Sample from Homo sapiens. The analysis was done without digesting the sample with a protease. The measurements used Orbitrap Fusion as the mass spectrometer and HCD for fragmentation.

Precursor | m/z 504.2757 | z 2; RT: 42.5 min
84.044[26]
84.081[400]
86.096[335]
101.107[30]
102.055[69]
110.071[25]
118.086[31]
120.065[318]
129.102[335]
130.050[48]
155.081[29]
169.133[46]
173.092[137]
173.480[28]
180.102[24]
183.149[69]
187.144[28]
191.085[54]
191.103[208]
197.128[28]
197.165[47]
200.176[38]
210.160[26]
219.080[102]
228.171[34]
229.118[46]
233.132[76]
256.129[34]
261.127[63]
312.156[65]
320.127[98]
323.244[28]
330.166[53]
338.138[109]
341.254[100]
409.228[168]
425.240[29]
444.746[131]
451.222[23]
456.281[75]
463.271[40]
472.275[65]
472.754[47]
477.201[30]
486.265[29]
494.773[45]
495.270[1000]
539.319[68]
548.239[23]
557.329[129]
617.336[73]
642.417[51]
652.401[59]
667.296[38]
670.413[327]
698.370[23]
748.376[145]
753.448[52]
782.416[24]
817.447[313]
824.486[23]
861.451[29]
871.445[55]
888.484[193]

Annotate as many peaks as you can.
{"Imm-K-NH3": 84.081, "Imm-L/I": 86.096, "a1+": 101.107, "y1-H2O+": 102.055, "y1+": 120.065, "y2-H2O+": 173.092, "internal M(+15.99)A-CO": 191.085, "y2+": 191.103, "a2+": 200.176, "b2-H2O+": 210.160, "internal M(+15.99)A": 219.080, "b2+": 228.171, "internal LD": 229.118, "internal IM(+15.99)-CO": 233.132, "internal IM(+15.99)": 261.127, "internal LDT-H2O": 312.156, "y3-H2O+": 320.127, "b3-H2O+": 323.244, "internal LDT": 330.166, "y3+": 338.138, "b3+": 341.254, "b7++": 409.228, "b8++": 444.746, "y4+": 451.222, "b4+": 456.281, "parent-CH4SO++": 472.275, "internal DTIM(+15.99)": 477.201, "parent-H2O++": 495.270, "b5-H2O+": 539.319, "b5+": 557.329, "a6+": 642.417, "b6-H2O+": 652.401, "y6+": 667.296, "b6+": 670.413, "b7-CH4SO+": 753.448, "b7+": 817.447, "b8-CH4SO+": 824.486, "b8+": 888.484}

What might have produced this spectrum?
1. KVLDTIM(+15.99)AT | 99%